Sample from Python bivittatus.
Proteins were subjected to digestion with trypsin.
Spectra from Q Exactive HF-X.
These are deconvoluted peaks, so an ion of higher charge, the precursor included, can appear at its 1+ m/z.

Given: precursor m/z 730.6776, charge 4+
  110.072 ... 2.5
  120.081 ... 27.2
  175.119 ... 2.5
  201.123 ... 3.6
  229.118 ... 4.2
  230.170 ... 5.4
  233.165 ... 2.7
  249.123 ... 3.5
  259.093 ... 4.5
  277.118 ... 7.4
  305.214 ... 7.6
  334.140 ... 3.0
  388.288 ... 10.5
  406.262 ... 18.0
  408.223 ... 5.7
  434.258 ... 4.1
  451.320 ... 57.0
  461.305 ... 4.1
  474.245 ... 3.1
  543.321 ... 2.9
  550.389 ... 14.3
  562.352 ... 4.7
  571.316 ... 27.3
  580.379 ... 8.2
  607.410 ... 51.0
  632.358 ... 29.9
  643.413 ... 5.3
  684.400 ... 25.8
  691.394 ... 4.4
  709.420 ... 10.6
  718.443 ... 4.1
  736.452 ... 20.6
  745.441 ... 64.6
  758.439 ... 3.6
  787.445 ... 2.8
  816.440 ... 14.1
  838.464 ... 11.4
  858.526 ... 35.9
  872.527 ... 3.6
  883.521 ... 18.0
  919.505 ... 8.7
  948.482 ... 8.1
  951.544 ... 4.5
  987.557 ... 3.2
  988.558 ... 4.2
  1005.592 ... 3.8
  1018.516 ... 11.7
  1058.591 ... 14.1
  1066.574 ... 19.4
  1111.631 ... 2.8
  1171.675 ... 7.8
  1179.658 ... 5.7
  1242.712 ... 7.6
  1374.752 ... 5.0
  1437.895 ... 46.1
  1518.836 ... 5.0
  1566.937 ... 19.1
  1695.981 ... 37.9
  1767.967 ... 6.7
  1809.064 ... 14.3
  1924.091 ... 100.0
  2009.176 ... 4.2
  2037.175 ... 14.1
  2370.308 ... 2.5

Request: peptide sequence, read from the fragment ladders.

Charge 4+ and m/z 730.6776 put the neutral mass of the precursor at 2918.681 Da.

The y series is read from the C-terminus and starts from water plus a proton (19.018):
y1 451.320: +432.302 = K(+304.21)
y2 550.389: +99.069 = V
y3 607.410: +57.021 = G
y4 736.452: +129.042 = E
y5 883.521: +147.069 = F
y7 1111.631: +228.110 = possibly D + L/I, or E + V, or M + P (order not shown)
Intact peptide (MH+) less the final y ion: 1808.06 = a gap (residues unknown)

Take a proton (1.007) as the start and read the b series from the N-terminus:
b1 406.262: +405.255 = T with the terminal +304.21
b3 632.358: +226.096 = possibly E + P (order not shown)
b4 745.441: +113.083 = L/I
b5 858.526: +113.085 = L/I
b6 1005.592: +147.066 = F
b7 1437.895: +432.303 = K(+304.21)
b8 1566.937: +129.042 = E
b9 1695.981: +129.044 = E
b10 1809.064: +113.083 = L/I
b11 1924.091: +115.027 = D
b12 2037.175: +113.084 = L/I
b(n) 2370.308: +333.133 = possibly F + W, or M(+15.99) + W (order not shown)
Spacing between the final b ion and MH+ minus water: 531.37 = possibly K(+304.21) + V (order not shown)

From these steps alone: (tmtpro)-T[gap 226.096]LLFK(tmtpro)EELDLFEGVK(tmtpro). Leu and Ile weigh the same, so both are written L.

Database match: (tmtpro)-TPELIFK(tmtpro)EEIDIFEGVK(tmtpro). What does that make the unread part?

PE weighs 226.095, for the gap of 226.096.
The peptide's calculated mass is 2918.683 Da.

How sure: 99%
Fragment assignments:
ion	m/z
Imm-F	120.081
int(ID-28)	201.123
int(ID)	229.118
int(FE-28)	249.123
int(EE)	259.093
int(FE)	277.118
cleaved tag	305.214
int(FEG)	334.140
b1	406.262
y1	451.320
y2	550.389
int(K(tmtpro)E)	562.352
int(FK(tmtpro))	580.379
y3	607.410
b3	632.358
int(K(tmtpro)EE)	691.394
int(FK(tmtpro)E)	709.420
y4-18	718.443
y4	736.452
b4	745.441
int(FK(tmtpro)EE)	838.464
b5	858.526
y5	883.521
b6	1005.592
y7	1111.631
b7	1437.895
b8	1566.937
b9	1695.981
b10	1809.064
b11	1924.091
a12	2009.176
b12	2037.175
b15	2370.308